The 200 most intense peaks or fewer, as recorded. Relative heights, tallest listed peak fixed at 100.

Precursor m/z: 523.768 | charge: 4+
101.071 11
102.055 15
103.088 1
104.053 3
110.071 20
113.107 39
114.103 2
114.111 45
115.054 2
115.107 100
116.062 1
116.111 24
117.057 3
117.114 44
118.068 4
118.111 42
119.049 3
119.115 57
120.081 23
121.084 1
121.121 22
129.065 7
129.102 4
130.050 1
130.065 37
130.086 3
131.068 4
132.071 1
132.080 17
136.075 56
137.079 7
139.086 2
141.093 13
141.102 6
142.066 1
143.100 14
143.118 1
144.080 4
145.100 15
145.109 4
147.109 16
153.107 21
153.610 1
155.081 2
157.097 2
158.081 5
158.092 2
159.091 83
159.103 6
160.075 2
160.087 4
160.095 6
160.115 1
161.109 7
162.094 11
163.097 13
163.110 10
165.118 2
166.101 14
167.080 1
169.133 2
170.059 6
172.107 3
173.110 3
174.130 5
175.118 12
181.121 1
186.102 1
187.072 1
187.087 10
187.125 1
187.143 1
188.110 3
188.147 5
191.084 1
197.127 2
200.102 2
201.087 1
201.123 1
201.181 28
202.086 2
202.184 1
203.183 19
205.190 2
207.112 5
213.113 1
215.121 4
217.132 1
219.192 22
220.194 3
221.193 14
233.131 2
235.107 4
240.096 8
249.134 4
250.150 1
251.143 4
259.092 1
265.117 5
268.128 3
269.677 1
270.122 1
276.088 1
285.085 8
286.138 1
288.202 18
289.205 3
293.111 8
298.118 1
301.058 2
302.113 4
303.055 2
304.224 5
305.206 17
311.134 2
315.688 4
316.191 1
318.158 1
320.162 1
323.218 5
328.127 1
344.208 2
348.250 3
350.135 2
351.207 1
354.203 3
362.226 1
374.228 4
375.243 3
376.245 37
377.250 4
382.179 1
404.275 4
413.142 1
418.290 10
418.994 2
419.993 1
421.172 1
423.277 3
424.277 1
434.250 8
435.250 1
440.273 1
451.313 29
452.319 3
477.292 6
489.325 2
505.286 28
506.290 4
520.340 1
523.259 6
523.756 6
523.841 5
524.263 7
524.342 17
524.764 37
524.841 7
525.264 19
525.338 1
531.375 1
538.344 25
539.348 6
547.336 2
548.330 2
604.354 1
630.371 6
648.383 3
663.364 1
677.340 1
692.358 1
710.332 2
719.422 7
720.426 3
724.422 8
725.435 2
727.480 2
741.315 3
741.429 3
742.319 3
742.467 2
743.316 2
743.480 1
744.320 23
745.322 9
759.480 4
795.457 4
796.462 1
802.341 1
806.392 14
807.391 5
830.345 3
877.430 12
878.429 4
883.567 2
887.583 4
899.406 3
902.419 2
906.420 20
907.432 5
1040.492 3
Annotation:
- 451.313: y1
- 538.344: y2
- 269.677: y2^2
- 724.422: y3
- 795.457: y4
- 376.245: b1
- 505.286: b2
- 806.392: b4
- 877.430: b5
- 1040.492: b6
- 354.203: y3-NH3^2
- 348.250: a1
- 477.292: a2
- 663.364: a3
- 101.071: Imm-Q
- 102.055: Imm-E
- 136.075: Imm-Y
- 159.091: Imm-W
- 113.107: reporter
- 114.103: reporter
- 114.111: reporter
- 115.107: reporter
- 116.111: reporter
- 117.114: reporter
- 118.111: reporter
- 119.115: reporter
- 121.121: reporter
- 137.079: Imm-Y isotope
- 377.250: b1 isotope
- 452.319: y1 isotope
- 506.290: b2 isotope
- 539.348: y2 isotope
- 796.462: y4 isotope
- 807.391: b4 isotope
- 878.429: b5 isotope
First choice: (itraq8)-AEWDAYEQAWSK(itraq8)
How sure: 99%
Lower-ranked matches: nothing close
Modifications: an iTRAQ 8-plex tag on the N-terminus and an iTRAQ 8-plex tag on K12; Molecular formula: C82[13C]14H138N22[15N]2O28; Precursor neutral mass: 2091.043 Da; Order taken from the database: W3-D4, E7-Q8

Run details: The sample derives from Trichinella pseudospiralis. Sample conditions: material: excretory-secretory products of muscle larvae; time: muscle larva stage; isolates mixed: USA, Australia, Russia (2 channels each). Digestion protease: trypsin. Run on Q Exactive.